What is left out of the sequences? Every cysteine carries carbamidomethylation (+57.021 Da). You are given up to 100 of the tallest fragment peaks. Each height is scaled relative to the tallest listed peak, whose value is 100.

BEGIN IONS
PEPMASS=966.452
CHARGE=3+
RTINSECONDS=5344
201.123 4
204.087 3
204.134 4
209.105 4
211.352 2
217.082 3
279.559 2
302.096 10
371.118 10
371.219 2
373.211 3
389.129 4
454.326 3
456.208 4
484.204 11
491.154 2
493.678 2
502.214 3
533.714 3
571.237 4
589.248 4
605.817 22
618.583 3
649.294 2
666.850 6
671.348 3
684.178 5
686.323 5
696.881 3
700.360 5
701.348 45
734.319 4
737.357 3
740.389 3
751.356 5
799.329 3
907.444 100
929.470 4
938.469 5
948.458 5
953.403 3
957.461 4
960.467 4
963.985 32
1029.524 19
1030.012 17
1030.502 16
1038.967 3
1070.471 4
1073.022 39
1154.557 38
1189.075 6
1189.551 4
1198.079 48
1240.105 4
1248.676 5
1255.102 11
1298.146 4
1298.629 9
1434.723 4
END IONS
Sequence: DGESLSYSMLPLSDGPEGSSSRPQMIR as its M+1 isotope, 90%
Formula: C120H194N34O45S2
Theoretical neutral mass: 2895.3379 Da
Stretches of unproven order: D1-E3, S8-M9, P11-D14, G15-R27
Assignments: y13^2 = 701.348 | y17^2 = 907.444 | y18^2 = 963.985 | y20^2 = 1073.022 | y21^2 = 1154.557 | y22^2 = 1198.079 | y24^2 = 1298.146 | b3 = 302.096 | b4 = 389.129 | b5 = 502.214 | b6 = 589.248 | y22-18^2 = 1189.075 | y22-17^2 = 1189.551 | b4-18 = 371.118 | b5-18 = 484.204 | b6-18 = 571.237 | internal SL = 201.123 | internal ES = 217.082

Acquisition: The sample analysed here came from Homo sapiens. Sample details: strain: U2OS; treatment: hydroxyurea; time: 2 h; extract: His10-SUMO-2 conjugate purification (denaturing). Proteolysis was carried out with trypsin. Fragmentation technique: HCD.